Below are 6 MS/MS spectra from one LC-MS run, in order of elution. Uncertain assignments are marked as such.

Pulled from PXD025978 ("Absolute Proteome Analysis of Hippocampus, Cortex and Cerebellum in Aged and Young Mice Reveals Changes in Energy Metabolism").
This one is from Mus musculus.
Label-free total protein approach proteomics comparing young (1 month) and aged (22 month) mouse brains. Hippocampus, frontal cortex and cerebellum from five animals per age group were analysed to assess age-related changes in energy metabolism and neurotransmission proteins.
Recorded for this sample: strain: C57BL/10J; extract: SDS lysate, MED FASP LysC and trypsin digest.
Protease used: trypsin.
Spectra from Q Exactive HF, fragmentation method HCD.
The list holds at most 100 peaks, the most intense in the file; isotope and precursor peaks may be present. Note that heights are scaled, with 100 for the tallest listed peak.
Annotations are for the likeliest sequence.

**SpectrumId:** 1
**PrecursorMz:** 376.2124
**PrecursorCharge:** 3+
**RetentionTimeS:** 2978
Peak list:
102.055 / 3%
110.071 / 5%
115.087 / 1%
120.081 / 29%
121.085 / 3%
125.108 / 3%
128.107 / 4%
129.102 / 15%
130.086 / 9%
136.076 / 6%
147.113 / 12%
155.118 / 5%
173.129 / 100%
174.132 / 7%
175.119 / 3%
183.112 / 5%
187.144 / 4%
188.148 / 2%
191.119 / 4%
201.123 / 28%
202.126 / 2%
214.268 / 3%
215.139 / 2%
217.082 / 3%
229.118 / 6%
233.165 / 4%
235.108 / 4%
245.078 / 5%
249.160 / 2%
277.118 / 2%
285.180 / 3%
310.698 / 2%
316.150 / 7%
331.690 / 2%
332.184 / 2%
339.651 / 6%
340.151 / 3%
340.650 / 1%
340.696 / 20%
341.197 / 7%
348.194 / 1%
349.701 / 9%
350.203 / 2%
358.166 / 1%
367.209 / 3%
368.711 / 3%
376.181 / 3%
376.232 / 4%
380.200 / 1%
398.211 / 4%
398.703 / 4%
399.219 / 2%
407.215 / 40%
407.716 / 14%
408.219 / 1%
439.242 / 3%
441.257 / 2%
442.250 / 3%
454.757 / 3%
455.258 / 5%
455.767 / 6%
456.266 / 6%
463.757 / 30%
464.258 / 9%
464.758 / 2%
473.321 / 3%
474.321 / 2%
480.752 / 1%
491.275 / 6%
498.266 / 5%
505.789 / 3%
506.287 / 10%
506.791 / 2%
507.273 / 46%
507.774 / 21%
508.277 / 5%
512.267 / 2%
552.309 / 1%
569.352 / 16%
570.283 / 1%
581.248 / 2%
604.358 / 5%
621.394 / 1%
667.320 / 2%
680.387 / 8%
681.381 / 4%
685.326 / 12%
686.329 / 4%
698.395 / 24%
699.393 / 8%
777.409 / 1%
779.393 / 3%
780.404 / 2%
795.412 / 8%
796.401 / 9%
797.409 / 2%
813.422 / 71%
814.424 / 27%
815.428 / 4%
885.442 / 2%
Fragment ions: 147.113 y1 +K | 456.266 y3 +H(ox)R | 569.352 y4 +L | 285.180 y4^2+ | 698.395 y5 +E | 349.701 y5^2+ | 813.422 y6 +D | 407.215 y6^2+ | 463.757 y7^2+ +L | 507.273 y8^2+ +S | 201.123 b2 +LS | 129.102 y1-H2O | 130.086 y1-NH3 | 439.242 y3-NH3 | 680.387 y5-H2O | 340.696 y5-H2O^2+ | 795.412 y6-H2O | 796.401 y6-NH3 | 398.211 y6-H2O^2+ | 398.703 y6-NH3^2+ | 498.266 y8-H2O^2+ | 183.112 b2-H2O | 173.129 a2 | 217.082 internal DE-CO | 229.118 internal LD | 245.078 internal DE | 316.150 internal SLD | 102.055 immonium E | 110.071 immonium H | 174.132 a2 13C | 202.126 b2 13C | 341.197 y5-H2O^2+ 13C | 350.203 y5^2+ 13C | 407.716 y6^2+ 13C | 408.219 y6^2+ 13C2 | 464.258 y7^2+ 13C | 464.758 y7^2+ 13C2 | 507.774 y8^2+ 13C | 508.277 y8^2+ 13C2 | 699.393 y5 13C | 797.409 y6-NH3 13C | 814.424 y6 13C | 815.428 y6 13C2
Peptide: LSLDELH(ox)RK [90%]
Formula: C48H83N15O16 | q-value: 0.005 | From protein: Sodium/potassium-transporting ATPase subunit alpha-1 (Atp1a1, Q8VDN2) | Protein positions: 46-54 | Precursor neutral mass: 1125.615 Da

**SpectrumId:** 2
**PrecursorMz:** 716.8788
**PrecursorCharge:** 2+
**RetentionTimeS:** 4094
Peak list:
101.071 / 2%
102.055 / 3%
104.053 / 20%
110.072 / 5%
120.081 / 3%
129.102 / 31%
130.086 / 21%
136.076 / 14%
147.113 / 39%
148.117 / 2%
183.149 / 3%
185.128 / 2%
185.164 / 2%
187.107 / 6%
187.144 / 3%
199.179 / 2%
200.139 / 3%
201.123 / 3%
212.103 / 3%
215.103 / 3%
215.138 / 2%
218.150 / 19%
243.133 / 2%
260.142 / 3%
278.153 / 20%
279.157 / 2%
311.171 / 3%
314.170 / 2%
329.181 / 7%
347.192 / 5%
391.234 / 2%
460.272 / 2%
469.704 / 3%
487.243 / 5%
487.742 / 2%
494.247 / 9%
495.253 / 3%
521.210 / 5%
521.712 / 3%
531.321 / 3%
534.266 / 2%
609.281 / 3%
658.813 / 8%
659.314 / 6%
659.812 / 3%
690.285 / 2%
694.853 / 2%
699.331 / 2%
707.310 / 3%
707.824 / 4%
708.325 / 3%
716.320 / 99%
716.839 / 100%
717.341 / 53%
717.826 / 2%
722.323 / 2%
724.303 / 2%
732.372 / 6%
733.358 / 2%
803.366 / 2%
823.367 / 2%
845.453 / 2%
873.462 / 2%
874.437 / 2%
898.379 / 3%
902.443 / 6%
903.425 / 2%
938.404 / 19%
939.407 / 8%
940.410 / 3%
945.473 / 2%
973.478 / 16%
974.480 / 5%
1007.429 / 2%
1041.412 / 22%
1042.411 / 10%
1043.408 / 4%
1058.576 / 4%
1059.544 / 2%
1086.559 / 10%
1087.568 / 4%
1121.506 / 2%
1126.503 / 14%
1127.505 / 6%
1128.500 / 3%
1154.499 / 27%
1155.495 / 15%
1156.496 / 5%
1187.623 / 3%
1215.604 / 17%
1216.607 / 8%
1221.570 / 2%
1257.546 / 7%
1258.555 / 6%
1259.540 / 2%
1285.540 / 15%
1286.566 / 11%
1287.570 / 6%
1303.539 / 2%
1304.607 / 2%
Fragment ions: 147.113 y1 +K | 218.150 y2 +A | 347.192 y3 +E | 460.272 y4 +I | 531.321 y5 +A | 690.285 b6 | 803.366 b7 +L | 902.443 b8 +V | 973.478 b9 +A | 487.243 b9^2+ | 1086.559 b10 +I | 1215.604 b11 +E | 129.102 y1-H2O | 130.086 y1-NH3 | 200.139 y2-H2O | 201.123 y2-NH3 | 329.181 y3-H2O | 314.170 internal AIE | 102.055 immonium E | 104.053 immonium M | 148.117 y1 13C | 487.742 b9^2+ 13C | 974.480 b9 13C | 1087.568 b10 13C | 1216.607 b11 13C
Peptide: TGMERDLVAIEAK [99%]
Formula: C60H105N17O21S | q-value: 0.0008 | From protein: Spectrin beta chain, non-erythrocytic 1 (Sptbn1, Q62261) | Protein positions: 999-1011 | Precursor neutral mass: 1431.743 Da | Specificity: one end was not made by the enzyme

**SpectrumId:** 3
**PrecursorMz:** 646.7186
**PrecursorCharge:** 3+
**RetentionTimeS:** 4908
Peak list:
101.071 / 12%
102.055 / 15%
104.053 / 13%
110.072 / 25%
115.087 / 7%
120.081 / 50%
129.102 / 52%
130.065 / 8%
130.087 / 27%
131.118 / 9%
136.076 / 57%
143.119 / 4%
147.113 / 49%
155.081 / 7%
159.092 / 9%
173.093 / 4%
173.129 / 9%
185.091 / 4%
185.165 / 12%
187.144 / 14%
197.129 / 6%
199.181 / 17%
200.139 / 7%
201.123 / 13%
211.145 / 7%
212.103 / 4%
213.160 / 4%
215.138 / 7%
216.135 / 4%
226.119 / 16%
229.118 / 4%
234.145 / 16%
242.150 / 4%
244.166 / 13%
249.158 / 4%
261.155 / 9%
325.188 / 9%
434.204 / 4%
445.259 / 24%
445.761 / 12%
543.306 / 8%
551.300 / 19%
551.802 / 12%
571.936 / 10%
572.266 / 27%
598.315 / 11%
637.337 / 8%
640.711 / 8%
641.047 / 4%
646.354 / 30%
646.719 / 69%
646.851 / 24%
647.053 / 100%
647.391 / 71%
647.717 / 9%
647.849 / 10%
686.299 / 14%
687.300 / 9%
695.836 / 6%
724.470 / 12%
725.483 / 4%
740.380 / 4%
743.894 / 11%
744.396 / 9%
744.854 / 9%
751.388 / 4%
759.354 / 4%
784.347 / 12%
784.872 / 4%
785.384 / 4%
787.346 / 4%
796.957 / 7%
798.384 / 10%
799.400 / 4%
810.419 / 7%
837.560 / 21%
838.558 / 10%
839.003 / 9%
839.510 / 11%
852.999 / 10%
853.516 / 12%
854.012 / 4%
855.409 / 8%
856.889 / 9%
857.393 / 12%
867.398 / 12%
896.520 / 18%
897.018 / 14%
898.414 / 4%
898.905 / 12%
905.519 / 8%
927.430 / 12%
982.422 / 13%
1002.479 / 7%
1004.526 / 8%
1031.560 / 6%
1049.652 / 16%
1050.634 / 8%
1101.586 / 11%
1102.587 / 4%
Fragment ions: 147.113 y1 +K | 234.145 y2 +S | 445.259 y8^2+ | 1004.526 y9 +N(deam) | 1101.586 y10 +P | 551.300 y10^2+ | 213.160 b2 +IV | 724.470 b6 | 837.560 b7 +L | 852.999 b15^2+ | 896.520 b16^2+ +S | 129.102 y1-H2O | 130.087 y1-NH3 | 216.135 y2-H2O | 185.165 a2 | 640.711 p-H2O^3+ | 646.719 p^3+ | 102.055 immonium E | 445.761 y8^2+ 13C | 551.802 y10^2+ 13C | 641.047 p-H2O^3+ 13C | 647.053 p^3+ 13C | 647.391 p^3+ 13C2 | 838.558 b7 13C | 897.018 b16^2+ 13C | 1102.587 y10 13C
Peptide: IVIRELLPN(deam)GLRESISK [90%]
Formula: C86H152N24O26 | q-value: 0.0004 | From protein: Importin-9 (Ipo9, Q91YE6) | Protein positions: 107-123 | Precursor neutral mass: 1937.134 Da

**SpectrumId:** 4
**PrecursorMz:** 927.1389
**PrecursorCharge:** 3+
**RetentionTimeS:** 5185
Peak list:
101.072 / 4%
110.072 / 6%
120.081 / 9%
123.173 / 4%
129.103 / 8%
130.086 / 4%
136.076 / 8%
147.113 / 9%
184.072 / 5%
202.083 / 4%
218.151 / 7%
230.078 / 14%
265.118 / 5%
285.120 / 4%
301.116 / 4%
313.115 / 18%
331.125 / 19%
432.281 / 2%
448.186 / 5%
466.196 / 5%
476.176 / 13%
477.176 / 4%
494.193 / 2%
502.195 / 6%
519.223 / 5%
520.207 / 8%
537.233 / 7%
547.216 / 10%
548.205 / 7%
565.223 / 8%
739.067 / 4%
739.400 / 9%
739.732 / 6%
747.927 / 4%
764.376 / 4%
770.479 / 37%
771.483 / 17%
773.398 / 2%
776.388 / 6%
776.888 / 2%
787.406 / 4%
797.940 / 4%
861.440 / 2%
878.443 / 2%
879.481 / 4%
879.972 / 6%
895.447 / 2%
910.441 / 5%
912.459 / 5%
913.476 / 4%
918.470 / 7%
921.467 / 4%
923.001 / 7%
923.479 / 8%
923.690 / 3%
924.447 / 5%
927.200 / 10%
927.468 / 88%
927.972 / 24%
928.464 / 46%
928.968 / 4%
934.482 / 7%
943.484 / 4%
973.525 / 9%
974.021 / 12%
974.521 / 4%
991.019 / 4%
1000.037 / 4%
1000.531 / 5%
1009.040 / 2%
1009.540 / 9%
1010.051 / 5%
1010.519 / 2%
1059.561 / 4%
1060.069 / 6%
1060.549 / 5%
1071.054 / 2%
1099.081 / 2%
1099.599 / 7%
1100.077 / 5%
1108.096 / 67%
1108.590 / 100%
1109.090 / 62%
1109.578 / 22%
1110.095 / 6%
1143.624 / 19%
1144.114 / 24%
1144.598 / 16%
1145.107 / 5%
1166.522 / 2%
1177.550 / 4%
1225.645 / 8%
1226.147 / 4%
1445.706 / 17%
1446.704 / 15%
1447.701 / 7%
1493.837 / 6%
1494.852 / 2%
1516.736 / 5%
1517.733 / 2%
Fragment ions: 147.113 y1 +K | 218.151 y2 +A | 432.281 y4 +TI | 770.479 y8 | 1493.837 y15 | 797.940 y16^2+ +T | 879.481 y17^2+ +Y | 923.001 y18^2+ +S | 973.525 y19^2+ +T | 1009.040 y20^2+ +A | 1059.561 y21^2+ +T | 1108.096 y22^2+ +P | 1143.624 y23^2+ +A | 230.078 b2 +N(deam)N | 331.125 b3 +T | 494.193 b4 +Y | 565.223 b5 +A | 129.103 y1-H2O | 130.086 y1-NH3 | 1000.037 y20-H2O^2+ | 1099.081 y22-H2O^2+ | 313.115 b3-H2O | 476.176 b4-H2O | 547.216 b5-H2O | 548.205 b5-NH3 | 910.441 b17-H2O^2+ | 202.083 a2 | 466.196 a4 | 537.233 a5 | 921.467 p-NH3^3+ | 265.118 internal TY | 136.076 immonium Y | 477.176 b4-H2O 13C | 771.483 y8 13C | 974.021 y19^2+ 13C | 974.521 y19^2+ 13C2 | 1000.531 y20-H2O^2+ 13C | 1060.069 y21^2+ 13C | 1108.590 y22^2+ 13C | 1109.090 y22^2+ 13C2 | 1494.852 y15 13C
Peptide: N(deam)NTYAPTATSYTPNLARGDPGLATIAK [60%] or NN(deam)TYAPTATSYTPNLARGDPGLATIAK [35%]
Same sequence; the site is what is uncertain.
From protein: Gamma-aminobutyric acid receptor subunit alpha-1 (Gabra1, P62812) | Protein positions: 364-390 | Precursor neutral mass: 2778.395 Da

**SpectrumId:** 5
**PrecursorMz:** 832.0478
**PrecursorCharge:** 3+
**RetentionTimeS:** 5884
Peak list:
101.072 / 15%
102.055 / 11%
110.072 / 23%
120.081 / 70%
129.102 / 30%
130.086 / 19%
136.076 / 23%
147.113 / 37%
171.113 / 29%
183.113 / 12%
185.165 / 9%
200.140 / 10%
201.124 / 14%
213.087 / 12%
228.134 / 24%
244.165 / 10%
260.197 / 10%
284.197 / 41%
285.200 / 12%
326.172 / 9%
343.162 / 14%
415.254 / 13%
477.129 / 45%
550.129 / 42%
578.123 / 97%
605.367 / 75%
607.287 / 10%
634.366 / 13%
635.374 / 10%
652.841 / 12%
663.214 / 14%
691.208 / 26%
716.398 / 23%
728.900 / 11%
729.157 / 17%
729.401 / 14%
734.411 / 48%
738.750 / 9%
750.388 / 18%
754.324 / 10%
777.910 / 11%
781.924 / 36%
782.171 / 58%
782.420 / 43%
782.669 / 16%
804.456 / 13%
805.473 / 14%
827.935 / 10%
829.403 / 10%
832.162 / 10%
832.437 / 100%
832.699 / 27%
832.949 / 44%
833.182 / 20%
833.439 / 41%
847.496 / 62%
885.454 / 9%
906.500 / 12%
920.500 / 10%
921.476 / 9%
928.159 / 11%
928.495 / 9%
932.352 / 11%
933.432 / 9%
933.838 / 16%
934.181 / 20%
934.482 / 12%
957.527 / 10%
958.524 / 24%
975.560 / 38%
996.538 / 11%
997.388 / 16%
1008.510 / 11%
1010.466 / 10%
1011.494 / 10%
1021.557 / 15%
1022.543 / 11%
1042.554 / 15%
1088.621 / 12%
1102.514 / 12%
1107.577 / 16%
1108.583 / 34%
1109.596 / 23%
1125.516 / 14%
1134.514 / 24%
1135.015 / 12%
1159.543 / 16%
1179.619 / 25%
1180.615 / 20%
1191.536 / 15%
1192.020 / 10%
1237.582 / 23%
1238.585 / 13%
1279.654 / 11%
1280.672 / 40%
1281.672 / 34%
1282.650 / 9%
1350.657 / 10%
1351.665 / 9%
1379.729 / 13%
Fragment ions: 147.113 y1 +K | 607.287 y4 +NW(diox)Q | 754.324 y5 +M(ox) | 997.388 y7 +NE | 228.134 b2 +IN | 343.162 b3 +D | 750.388 b6 +FFL | 906.500 b7 +R | 1237.582 b10 +SED | 1350.657 b11 +L | 129.102 y1-H2O | 130.086 y1-NH3 | 1125.516 y17-NH3^2+ | 200.140 a2 | 101.072 immonium Q | 102.055 immonium E | 120.081 immonium F | 1238.585 b10 13C | 1351.665 b11 13C
Peptide: INDFFLRSEDLFNEM(ox)NW(diox)QK [50%]
Precursor neutral mass: 2493.122 Da

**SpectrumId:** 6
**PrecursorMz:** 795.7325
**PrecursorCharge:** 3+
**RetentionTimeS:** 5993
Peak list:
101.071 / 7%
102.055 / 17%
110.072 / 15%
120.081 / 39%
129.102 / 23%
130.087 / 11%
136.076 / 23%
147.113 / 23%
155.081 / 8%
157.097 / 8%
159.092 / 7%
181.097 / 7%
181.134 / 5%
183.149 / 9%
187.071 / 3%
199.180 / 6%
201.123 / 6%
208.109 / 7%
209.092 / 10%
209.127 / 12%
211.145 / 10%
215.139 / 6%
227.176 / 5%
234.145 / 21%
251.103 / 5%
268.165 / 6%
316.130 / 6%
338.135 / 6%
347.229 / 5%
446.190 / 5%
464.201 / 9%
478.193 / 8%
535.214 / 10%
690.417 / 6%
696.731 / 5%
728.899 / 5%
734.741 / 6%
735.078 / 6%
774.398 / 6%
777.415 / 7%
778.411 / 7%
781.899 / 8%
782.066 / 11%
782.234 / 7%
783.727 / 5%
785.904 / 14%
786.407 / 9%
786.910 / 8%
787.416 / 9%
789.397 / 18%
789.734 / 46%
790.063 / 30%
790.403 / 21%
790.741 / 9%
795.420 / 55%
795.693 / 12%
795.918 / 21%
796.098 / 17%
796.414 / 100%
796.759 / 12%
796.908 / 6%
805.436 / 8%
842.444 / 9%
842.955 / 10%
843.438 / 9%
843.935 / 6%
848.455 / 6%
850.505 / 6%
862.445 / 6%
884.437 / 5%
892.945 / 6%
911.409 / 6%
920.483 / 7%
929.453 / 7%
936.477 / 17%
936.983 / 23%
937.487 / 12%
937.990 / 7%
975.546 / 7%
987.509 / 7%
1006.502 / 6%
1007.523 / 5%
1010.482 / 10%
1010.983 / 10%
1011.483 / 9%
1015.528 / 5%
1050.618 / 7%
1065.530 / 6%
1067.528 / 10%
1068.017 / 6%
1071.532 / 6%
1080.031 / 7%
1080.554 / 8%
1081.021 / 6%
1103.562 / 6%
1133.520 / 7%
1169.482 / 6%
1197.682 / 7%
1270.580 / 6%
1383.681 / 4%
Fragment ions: 147.113 y1 +K | 234.145 y2 +S | 347.229 y3 +I | 850.505 y7 | 1050.618 y9 +TV | 1197.682 y10 +F | 785.904 y13^2+ +DEE | 842.444 y14^2+ +I | 936.477 y16^2+ +GM | 1015.528 y18^2+ +GT | 1080.031 y19^2+ +E | 129.102 y1-H2O | 130.087 y1-NH3 | 1006.502 y18-H2O^2+ | 1071.532 y19-NH3^2+ | 208.109 b2-H2O | 209.092 b2-NH3 | 338.135 b3-NH3 | 911.409 b9-H2O | 1169.482 b11-H2O | 929.453 b17-NH3^2+ | 1010.482 b18-H2O^2+ | 1067.528 b19-NH3^2+ | 101.071 a1 | 789.397 p-H2O^3+ | 789.734 p-NH3^3+ | 187.071 internal EG | 201.123 internal TV | 102.055 immonium E | 120.081 immonium F | 136.076 immonium Y | 786.407 y13^2+ 13C | 786.910 y13^2+ 13C2 | 787.416 y13^2+ 13C3 | 790.063 p-NH3^3+ 13C | 790.403 p-NH3^3+ 13C2 | 790.741 p-NH3^3+ 13C3 | 936.983 y16^2+ 13C | 937.487 y16^2+ 13C2 | 937.990 y16^2+ 13C3 | 1010.983 b18-H2O^2+ 13C | 1011.483 b18-H2O^2+ 13C2
Peptide: QPEGTGMIDEEFTVARLYISK isolated at M+1 [85%] or Q(deam)PEGTGMIDEEFTVARLYISK [10%]
Deamidation and a 13C precursor both add about 1 Da.
Formula: C105H166N26O35S | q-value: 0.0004 | From protein: Kinesin-1 heavy chain (Kif5b, Q61768) | Protein positions: 576-596 | Precursor neutral mass: 2384.176 Da (M+1 peak)